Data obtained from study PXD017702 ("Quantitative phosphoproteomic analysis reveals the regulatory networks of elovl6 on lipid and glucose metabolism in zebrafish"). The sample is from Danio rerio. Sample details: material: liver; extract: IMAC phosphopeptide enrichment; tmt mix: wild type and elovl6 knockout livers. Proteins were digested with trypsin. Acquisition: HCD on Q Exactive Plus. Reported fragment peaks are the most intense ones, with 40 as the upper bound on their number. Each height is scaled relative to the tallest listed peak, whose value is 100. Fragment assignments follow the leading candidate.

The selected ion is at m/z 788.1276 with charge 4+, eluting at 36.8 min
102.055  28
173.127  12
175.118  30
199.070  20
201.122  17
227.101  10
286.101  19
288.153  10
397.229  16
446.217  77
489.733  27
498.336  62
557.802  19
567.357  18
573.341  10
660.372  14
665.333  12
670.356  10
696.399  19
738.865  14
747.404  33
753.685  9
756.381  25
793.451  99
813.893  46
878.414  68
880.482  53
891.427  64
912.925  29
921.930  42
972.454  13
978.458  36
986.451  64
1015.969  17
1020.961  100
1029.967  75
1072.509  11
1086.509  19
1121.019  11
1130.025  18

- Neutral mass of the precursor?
  Result 3148.481 Da; calc: (m/z − 1.00728) × 4.

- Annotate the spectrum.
  175.118: y1 +R, 498.336: y4 +PLL, 665.333: y5 +S[Phospho], 891.427: y7 +PE, 446.217: y7^2, 978.458: y8 +S, 489.733: y8^2, 573.341: b3 +[TMT6plex]-ETL, 660.372: b4 +S, 747.404: b5 +S, 557.802: b9^2, 670.356: b11^2 +PQ, 756.381: b13^2 +GD, 813.893: b14^2 +D, 878.414: b15^2 +E, 921.930: b16^2 +S, 986.451: b17^2 +E, 1029.967: b18^2 +S, 1086.509: b19^2 +L, 1130.025: b20^2 +S, 567.357: y5-H3PO4, 696.399: y6-H3PO4, 793.451: y7-H3PO4, 397.229: y7-H3PO4^2, 880.482: y8-H3PO4, 912.925: b16-H2O^2, 1020.961: b18-H2O^2, 1121.019: b20-H2O^2, 173.127: internal-LS-CO, 201.122: internal-LS, 227.101: internal-PE, 288.153: internal-LSS, 102.055: Imm-E

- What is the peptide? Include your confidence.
  [TMT6plex]-ETLSSPGGRPQGDDESESLSPES[Phospho]PLLR, 0.99

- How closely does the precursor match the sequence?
  That is an error of +1.5 ppm, since the calculated m/z is 788.1264.

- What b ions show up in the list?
  b3, b4, b5, b9, b11, b13, b14, b15, b16, b17, b18, b19 and b20.